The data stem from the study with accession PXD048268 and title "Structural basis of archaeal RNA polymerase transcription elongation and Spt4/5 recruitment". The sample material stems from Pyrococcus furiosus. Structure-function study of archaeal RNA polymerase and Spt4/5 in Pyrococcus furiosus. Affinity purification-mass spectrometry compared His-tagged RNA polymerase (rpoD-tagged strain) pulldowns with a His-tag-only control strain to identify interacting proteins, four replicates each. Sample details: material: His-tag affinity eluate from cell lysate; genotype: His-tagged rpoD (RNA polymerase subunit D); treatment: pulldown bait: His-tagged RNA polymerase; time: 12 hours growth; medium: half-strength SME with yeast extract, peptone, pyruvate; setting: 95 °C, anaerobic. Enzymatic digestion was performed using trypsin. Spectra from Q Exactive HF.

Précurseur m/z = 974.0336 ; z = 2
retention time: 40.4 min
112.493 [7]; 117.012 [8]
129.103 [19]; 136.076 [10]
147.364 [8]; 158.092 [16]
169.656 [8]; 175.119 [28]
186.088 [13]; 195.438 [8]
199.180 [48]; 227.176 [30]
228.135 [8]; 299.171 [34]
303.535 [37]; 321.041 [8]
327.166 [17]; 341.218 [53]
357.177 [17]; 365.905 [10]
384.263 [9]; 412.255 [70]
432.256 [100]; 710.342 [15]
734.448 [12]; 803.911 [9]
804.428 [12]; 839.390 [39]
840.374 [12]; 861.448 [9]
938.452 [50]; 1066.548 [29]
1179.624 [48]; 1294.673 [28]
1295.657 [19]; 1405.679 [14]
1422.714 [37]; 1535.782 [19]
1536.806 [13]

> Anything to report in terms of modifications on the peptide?
No, nothing to report.

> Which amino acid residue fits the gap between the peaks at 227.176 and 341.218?
The gap amounts to 114.042; the matching residue is asparagine (N) at residue mass 114.043.

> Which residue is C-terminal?
R (arginine).

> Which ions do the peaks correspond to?
immonium Y (136.076) | y1-NH3 (158.092) | y1 (175.119) | NA internal (186.088) | a2 (199.180) | b2 (227.176) | IN internal (228.135) | INA internal (299.171) | b3 (341.218) | LQD internal (357.177) | b4 (412.255) | y4 (432.256) | y6 (710.342) | y14 2+ (803.911) | y7 (839.390) | y8 (938.452) | y9 (1066.548) | y10 (1179.624) | y11 (1294.673) | y12-NH3 (1405.679) | y12 (1422.714) | y13 (1535.782)

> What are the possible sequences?
LINALQDLKVEYDGTVR - 0.99

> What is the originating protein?
DNA-directed RNA polymerase subunit Rpo1N (rpoA1, A0A5C0XPL7), residues 846 to 862 (shared; other genes: 1).